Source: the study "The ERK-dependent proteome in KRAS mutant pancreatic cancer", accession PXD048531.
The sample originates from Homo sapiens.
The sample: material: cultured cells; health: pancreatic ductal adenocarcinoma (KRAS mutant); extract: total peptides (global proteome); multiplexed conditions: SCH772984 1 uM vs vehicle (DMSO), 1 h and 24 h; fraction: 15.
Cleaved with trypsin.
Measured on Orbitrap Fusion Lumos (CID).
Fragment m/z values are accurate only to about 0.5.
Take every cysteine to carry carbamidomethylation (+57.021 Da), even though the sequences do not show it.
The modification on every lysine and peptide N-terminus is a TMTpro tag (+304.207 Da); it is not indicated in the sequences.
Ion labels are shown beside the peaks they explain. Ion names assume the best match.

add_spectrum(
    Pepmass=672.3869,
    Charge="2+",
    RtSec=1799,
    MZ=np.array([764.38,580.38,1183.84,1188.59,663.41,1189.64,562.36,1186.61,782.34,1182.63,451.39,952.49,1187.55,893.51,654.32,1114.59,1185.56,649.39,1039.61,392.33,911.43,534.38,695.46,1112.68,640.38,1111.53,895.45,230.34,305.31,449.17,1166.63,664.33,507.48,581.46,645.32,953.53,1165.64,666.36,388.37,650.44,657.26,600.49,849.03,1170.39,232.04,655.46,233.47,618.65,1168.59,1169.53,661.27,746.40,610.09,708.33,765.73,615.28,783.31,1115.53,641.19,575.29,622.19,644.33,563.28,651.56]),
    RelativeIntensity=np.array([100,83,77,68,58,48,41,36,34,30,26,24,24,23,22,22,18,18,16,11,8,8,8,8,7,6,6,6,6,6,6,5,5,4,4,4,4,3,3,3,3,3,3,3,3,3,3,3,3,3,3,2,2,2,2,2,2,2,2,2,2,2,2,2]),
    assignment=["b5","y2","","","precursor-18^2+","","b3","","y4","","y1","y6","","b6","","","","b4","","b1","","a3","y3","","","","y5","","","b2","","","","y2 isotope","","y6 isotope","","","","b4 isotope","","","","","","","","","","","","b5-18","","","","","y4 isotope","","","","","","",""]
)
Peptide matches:
* SGISDEK - 0.99
Mods: only the fixed ones
Molecular formula: C45[13C]14H100N10[15N]4O20
Bonds covered: 6 of 6
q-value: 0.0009
Taxon: Homo sapiens